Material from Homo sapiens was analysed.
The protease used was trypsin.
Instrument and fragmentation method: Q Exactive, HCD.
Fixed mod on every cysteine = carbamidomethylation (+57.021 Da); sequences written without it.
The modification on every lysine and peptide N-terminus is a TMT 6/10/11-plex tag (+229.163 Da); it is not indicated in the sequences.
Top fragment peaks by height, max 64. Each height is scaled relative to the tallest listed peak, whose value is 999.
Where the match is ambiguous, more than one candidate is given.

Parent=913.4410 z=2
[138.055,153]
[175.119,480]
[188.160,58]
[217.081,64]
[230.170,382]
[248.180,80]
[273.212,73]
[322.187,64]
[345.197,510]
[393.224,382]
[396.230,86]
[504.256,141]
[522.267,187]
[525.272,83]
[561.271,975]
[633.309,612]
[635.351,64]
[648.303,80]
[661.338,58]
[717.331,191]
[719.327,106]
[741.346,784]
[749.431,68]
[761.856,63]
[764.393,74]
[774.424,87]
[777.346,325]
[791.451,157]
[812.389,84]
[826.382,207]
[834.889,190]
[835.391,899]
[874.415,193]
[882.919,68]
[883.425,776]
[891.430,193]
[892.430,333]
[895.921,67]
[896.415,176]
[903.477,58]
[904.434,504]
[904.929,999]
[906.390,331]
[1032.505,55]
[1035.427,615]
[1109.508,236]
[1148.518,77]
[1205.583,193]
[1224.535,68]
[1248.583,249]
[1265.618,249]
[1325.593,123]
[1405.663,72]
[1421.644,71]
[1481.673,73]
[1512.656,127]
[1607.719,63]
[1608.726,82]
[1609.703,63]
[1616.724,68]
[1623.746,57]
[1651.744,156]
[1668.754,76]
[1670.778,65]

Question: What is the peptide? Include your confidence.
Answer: DTDSEEEIREAFR 99%

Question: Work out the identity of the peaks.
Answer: 175.12 [y1]; 217.08 [internal-TD]; 230.17 [cleaved tag]; 322.19 [y2]; 345.20 [b1]; 393.22 [y3]; 396.23 [y6(2+)]; 504.26 [y4-H2O]; 522.27 [y4]; 525.27 [y8(2+)]; 561.27 [b3]; 633.31 [y10(2+)]; 648.30 [b4]; 661.34 [y5-NH3]; 717.33 [b10(2+)]; 741.35 [y12(2+)]; 774.42 [y6-NH3]; 777.35 [b5]; 791.45 [y6]; 826.38 [b12(2+)]; 904.43 [precursor-H2O(2+)]; 904.93 [precursor-NH3(2+)]; 906.39 [b6]; 1032.51 [y8-NH3]; 1035.43 [b7]; 1148.52 [b8]; 1248.58 [y10-NH3]; 1265.62 [y10]; 1481.67 [y12]